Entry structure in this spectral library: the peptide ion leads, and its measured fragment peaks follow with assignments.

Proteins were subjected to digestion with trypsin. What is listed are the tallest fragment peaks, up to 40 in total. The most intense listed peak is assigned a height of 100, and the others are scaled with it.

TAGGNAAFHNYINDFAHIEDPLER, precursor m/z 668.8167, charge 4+
(101.071,21)
(110.071,40) H immonium
(120.081,13) F immonium
(129.094,18)
(145.097,100) a2
(173.096,38)
(175.119,11) y1
(186.101,14)
(495.229,11)
(497.212,9)
(514.299,87) y4
(523.233,14)
(531.258,34)
(541.272,50)
(549.269,15)
(559.252,81)
(569.236,19)
(577.261,65)
(587.247,59)
(595.288,8)
(605.257,66)
(612.394,17)
(623.268,23)
(633.250,43)
(651.262,39)
(725.493,20)
(758.364,40) y6
(871.451,37) y7
(1008.513,50) y8
(1079.550,13) y9
(1492.666,14)
(1731.840,11) y14
(1845.881,22) y15
(1982.931,42) y16
(1986.881,15)
(2129.996,14) y17
(2443.141,18) y21
(2482.211,28)
(2500.155,66) y22
(2571.205,15) y23
Estimated confidence: 0.99

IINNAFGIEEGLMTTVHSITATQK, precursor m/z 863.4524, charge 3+
(120.081,25) F immonium
(129.099,25)
(147.107,16)
(199.179,94) a2
(227.171,47)
(229.100,52)
(300.128,49) internal NNA
(341.209,16)
(376.220,18) y3
(413.217,20) internal INNA
(526.303,29) b5
(548.305,26) y5
(700.328,22)
(728.321,26)
(746.338,37)
(748.421,42) y7
(753.347,20)
(774.334,100)
(781.350,17)
(792.308,16)
(845.413,18)
(885.479,75) y8
(984.545,27) y9
(1085.593,46) y10
(1186.645,70) y11
(1317.683,84) y12
(1487.788,69) y14
(1597.754,24)
(1616.840,48) y15
(1745.876,56) y16
(1745.894,17)
(1858.962,21) y17
(1897.977,16) y18-H2O
(1915.979,88) y18
(2045.050,19) y19-H2O
(2063.053,100) y19
(2134.084,31) y20
(2161.098,31)
(2344.172,18) y22-H2O
(2362.184,28) y22
Estimated confidence: 0.99

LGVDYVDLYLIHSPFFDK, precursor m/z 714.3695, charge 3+
(129.102,31) y1-H2O
(136.076,61) Y immonium
(143.115,15)
(147.110,18) y1
(157.109,14)
(171.113,39) b2
(251.106,39)
(262.140,20) y2
(272.128,26)
(279.098,30) internal DY
(378.166,31) internal VDY
(385.208,17) b4
(392.182,19) y3-NH3
(409.209,16) y3
(446.278,21)
(493.193,18) internal DYVD
(505.265,14) internal DLYL
(609.336,25)
(653.329,71) y5
(696.368,41)
(740.361,70) y6
(783.399,100)
(859.410,15) y7-H2O
(877.423,86) y7
(896.483,38)
(927.412,15)
(945.416,42)
(967.521,35)
(990.509,58) y8
(1038.554,20)
(1103.587,68) y9
(1266.652,55) y10
(1266.656,16)
(1379.740,33) y11
(1427.837,34)
(1494.760,31) y12
(1494.768,43)
(1593.831,38) y13
(1871.917,30) y15
(2028.012,15) y17
Estimated confidence: 0.99

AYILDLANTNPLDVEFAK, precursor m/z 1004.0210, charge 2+
(129.102,22) y1-H2O
(136.076,80) Y immonium
(181.097,28)
(207.113,36) a2
(235.108,78) b2
(292.130,100)
(323.171,57)
(342.201,31) internal ILD
(348.192,48) b3
(436.246,30)
(455.189,23)
(569.240,23)
(576.303,29) b5
(593.336,28) y5
(599.284,30)
(617.300,26)
(627.277,36)
(645.292,52)
(673.284,36)
(691.292,41)
(708.354,29) y6
(719.287,41)
(772.381,74)
(822.387,25)
(851.370,35)
(867.383,25)
(869.387,30)
(873.411,29)
(891.405,25)
(918.494,90) y8
(930.438,47)
(1032.532,33) y9
(1116.528,56)
(1133.582,34) y10
(1229.620,27) y11-H2O
(1247.632,54) y11
(1318.660,64) y12
(1330.666,24)
(1546.782,30) y14
(1569.784,26)
Estimated confidence: 0.99

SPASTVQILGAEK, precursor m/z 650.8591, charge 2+
(103.122,8)
(129.102,100) y1-H2O
(147.110,13)
(157.100,27) a2
(171.118,6)
(174.160,38)
(185.094,28) b2
(187.127,13)
(215.139,8)
(238.119,7) b3-H2O
(242.162,9)
(256.130,20) b3
(274.120,8)
(338.181,8)
(404.215,14) y4
(426.199,7) b5-H2O
(517.299,13) y5
(531.260,10)
(559.256,13)
(577.266,11)
(605.260,6)
(615.387,15)
(630.382,11) y6
(741.420,9) y7-NH3
(758.442,20) y7
(857.510,23) y8
(927.391,9)
(958.557,23) y9
(1040.538,6)
(1045.589,44) y10
(1055.469,11)
(1088.559,22)
(1114.556,11)
(1116.627,32) y11
(1132.546,7)
(1195.678,6) y12-H2O
(1213.683,19) y12
(1264.699,7)
(1282.701,7)
(1299.709,14)
Estimated confidence: 0.99